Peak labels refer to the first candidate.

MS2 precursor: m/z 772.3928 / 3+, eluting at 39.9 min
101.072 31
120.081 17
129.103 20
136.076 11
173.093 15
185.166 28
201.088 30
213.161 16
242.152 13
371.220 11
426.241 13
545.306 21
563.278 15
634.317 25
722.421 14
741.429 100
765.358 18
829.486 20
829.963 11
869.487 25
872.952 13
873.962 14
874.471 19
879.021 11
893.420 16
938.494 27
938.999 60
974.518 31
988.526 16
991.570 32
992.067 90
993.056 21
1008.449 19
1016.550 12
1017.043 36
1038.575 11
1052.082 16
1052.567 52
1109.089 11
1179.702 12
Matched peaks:
- 1179.702: y10
- 872.952: y15++
- 201.088: b2 +AE
- 129.103: y1-H2O
- 173.093: a2
- 101.072: imm(Q)
- 136.076: imm(Y)
Top hit: AEIEQSYGEEMAEYLALLKK - toss-up, 60%
Neutral mass: 2314.157 Da

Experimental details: The sample was sourced from Acididesulfobacillus acetoxydans. Sample conditions: strain: DSM 29876; material: cells; medium: anoxic basal medium with glycerol and yeast extract; time: mid-exponential phase; treatment: nitrate as electron acceptor (20 mM nitrate). Cleaved with trypsin. For these measurements the instrument was Orbitrap Exploris 480 and fragmentation was done by HCD.